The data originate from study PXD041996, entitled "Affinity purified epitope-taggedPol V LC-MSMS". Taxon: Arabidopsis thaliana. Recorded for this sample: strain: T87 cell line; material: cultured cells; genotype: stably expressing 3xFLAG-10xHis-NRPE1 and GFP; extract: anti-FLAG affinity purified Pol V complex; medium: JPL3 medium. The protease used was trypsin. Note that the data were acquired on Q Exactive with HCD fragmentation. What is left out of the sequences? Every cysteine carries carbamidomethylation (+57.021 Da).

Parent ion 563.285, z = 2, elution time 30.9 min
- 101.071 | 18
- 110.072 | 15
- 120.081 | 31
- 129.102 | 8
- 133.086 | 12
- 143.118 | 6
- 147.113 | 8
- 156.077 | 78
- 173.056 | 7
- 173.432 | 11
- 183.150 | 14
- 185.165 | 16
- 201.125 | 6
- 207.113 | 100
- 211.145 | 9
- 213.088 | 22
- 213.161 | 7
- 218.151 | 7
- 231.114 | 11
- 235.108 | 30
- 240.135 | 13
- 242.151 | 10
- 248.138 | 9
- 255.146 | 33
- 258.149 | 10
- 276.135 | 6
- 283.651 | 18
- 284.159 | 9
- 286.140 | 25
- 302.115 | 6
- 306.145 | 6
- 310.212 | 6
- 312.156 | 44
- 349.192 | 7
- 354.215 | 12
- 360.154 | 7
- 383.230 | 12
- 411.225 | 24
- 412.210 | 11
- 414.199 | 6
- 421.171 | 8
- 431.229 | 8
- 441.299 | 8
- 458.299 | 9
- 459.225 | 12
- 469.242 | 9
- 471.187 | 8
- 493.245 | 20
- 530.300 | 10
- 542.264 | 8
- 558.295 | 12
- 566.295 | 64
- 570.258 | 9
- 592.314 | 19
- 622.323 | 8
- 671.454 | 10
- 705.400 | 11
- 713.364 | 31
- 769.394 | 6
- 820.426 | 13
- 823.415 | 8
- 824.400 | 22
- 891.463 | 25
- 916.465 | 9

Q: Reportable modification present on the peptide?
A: No reportable modification.

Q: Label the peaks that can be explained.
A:
imm. F: 120.081
y(1)-H2O: 129.102
y(1): 147.113
y(2)-NH3: 201.125
a(2): 207.113
y(2): 218.151
b(2): 235.108
b(3): 306.145
y(3): 349.192
b(4): 421.171
y(5): 493.245
y(6): 592.314
y(7): 705.400
y(8): 820.426
y(9): 891.463

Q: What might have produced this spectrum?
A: SFADIVGSMAK [very high]

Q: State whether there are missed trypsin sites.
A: Missed sites: 0.

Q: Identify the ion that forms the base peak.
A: m/z 207.113 is due to a(2), that is, the first 2 residues (SF), charge 1+, minus CO.

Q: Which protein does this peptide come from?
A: (thale cress) hypothetical protein (AT9943_LOCUS5034, A0A7G2E565), residues 193 to 203 (other genes whose proteins hold it: 3).